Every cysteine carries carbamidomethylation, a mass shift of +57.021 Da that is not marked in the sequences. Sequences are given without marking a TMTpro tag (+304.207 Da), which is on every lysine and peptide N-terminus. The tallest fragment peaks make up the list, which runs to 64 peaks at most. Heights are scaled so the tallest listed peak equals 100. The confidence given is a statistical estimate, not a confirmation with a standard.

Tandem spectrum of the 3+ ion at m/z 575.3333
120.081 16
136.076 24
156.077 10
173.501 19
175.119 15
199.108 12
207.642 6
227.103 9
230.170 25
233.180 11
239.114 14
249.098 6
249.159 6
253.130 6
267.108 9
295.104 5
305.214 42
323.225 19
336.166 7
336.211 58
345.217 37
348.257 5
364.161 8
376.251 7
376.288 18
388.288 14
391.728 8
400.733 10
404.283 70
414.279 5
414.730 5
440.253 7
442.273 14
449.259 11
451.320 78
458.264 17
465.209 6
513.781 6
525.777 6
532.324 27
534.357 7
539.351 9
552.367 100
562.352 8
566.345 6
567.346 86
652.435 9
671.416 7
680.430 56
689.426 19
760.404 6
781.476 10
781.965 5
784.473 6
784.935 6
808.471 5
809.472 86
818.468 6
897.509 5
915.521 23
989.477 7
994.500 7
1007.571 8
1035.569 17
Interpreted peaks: 136.076: Imm-Y, 199.108: int EP-CO, 227.103: int EP, 239.114: int HT, 249.098: int EH-H2O, 267.108: int EH, 305.214: cleaved tag, 336.211: y3-H2O++, 345.217: y3++, 364.161: int PEH, 376.288: a1, 400.733: y4-H2O++, 404.283: b1, 449.259: y5-H2O++, 451.320: y1, 458.264: y5++, 465.209: int PEHT, 513.781: y6-H2O++, 534.357: y2-H2O, 539.351: a2, 552.367: y2, 567.346: b2, 652.435: a3, 671.416: y3-H2O, 680.430: b3, 689.426: y3, 781.476: a4, 809.472: b4, 818.468: y4, 897.509: y5-H2O, 915.521: y5, 1007.571: a6, 1035.569: b6
Sequence: VYLEPEHTK, secure, 99%
Mods: only the fixed ones
Backbone bonds with an ion: 8 of 8
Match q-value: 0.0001
Precursor neutral mass: 1722.978 Da
Residues the ladder does not order: none

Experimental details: Source species: Rattus norvegicus. Sample conditions: material: whole brain. The proteins were cleaved with trypsin. How were the spectra acquired? On Orbitrap Fusion, using HCD.